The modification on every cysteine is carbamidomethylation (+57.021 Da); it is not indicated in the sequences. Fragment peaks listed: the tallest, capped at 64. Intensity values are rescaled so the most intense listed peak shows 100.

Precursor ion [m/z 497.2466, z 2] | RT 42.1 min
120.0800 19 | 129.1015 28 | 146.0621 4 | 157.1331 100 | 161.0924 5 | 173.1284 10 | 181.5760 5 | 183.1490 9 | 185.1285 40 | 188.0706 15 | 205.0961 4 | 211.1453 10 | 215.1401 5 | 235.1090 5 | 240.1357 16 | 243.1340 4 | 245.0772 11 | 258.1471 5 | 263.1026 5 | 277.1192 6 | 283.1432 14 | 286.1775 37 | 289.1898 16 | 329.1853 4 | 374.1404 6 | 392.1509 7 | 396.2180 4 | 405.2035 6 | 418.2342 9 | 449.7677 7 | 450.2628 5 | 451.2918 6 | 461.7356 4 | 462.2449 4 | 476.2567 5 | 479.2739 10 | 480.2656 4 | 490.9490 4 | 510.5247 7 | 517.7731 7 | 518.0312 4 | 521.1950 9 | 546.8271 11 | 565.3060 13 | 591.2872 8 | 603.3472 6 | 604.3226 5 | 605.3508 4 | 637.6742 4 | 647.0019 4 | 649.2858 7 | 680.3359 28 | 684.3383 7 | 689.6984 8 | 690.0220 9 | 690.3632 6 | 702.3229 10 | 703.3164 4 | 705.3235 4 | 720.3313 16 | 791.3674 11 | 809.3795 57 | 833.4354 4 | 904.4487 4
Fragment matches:
| m/z | ion |
|---|---|
| 120.0800 | immonium F |
| 157.1331 | a2 |
| 161.0924 | y2 |
| 185.1285 | b2 |
| 240.1357 | EK-18 internal |
| 245.0772 | ED internal |
| 258.1471 | EK internal |
| 277.1192 | FE internal |
| 286.1775 | a3 |
| 289.1898 | y3 |
| 329.1853 | EKA internal |
| 374.1404 | EDF-18 internal |
| 392.1509 | EDF internal |
| 418.2342 | y4 |
| 461.7356 | y8^2 |
| 476.2567 | FEKA internal |
| 521.1950 | EDFE internal |
| 565.3060 | y5 |
| 680.3359 | y6 |
| 705.3235 | b6 |
| 791.3674 | y7-18 |
| 809.3795 | y7 |
| 904.4487 | b8 |
Possible identities:
1. ALEDFEKAA, probability 99%
Formula: C44H68N10O16; Theoretical neutral mass: 992.4815 Da; Matched intensity: 58%; Backbone bonds with an ion: 8 of 8

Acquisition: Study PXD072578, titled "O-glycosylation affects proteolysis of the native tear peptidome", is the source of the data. The biological source of the sample is Homo sapiens. Endogenous (native) tear fluid peptides were profiled to characterise circulating O-glycopeptides and how O-glycan proximity affects proteolytic cleavage. Tear fluid from two individual donors and one pooled sample was analysed label-free without enzymatic digestion. Conditions of this sample: material: tear fluid; extract: endogenous peptides (10 kDa filtrate). The peptides under study were measured in the absence of a protease digestion step. Data were collected with HCD fragmentation on Orbitrap Eclipse.